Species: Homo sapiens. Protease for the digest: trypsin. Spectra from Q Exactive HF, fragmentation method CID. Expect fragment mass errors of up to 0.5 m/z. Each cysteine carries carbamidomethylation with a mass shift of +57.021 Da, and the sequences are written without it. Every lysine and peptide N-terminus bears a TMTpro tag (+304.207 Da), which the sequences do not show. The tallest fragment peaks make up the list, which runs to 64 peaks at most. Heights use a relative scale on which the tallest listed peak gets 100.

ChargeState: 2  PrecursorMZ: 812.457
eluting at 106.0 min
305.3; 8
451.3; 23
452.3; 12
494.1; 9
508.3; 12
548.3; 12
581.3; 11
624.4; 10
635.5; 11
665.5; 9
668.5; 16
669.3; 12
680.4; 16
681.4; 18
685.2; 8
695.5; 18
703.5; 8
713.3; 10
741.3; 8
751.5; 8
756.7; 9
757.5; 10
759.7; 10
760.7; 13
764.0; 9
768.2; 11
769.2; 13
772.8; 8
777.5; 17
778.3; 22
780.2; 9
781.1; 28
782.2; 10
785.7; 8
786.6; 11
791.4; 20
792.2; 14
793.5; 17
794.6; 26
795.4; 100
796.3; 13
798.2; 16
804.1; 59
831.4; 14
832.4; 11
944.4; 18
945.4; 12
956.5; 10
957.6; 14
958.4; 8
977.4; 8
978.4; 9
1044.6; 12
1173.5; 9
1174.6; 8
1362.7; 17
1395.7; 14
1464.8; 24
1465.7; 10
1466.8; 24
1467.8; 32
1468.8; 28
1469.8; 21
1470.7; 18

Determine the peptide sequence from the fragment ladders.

Precursor m/z = 812.457, charge = 2+, neutral mass = 1622.899 Da.

Starting from water plus a proton (19.018), the y series reads from the C-terminus:
y1 451.3: +432.3 = K(+304.21)
y2 508.3: +57.0 = G
y3 668.5: +160.2 = C(+57.02)
y4 831.4: +162.9 = Y
y5 944.4: +113.0 = L/I
Gap from the last y ion to MH+: 679.5 = an unassigned stretch

b series, read from the N-terminus, beginning at a proton (1.007):
b1 452.3: +451.3 = F with the terminal +304.21
b2 581.3: +129.0 = E
b3 680.4: +99.1 = V
b4 793.5: +113.1 = L/I
b5 956.5: +163.0 = Y
b7 1173.5: +217.0 = possibly C(+57.02) + G (order not shown)
Spacing between the final b ion and MH+ minus water: 432.4 = K(+304.21)

Peptide: FEVLYCGK | calculated mass: 1622.899 Da. Caveat: nothing in these steps tells L from I.

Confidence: almost certain, 99%
Annotated peaks:
y1	451.3
b1	452.3
y2	508.3
b2	581.3
y3	668.5
b3	680.4
b4	793.5
y4	831.4
y5	944.4
y5 isotope	945.4
b5	956.5
b7	1173.5
b7 isotope	1174.6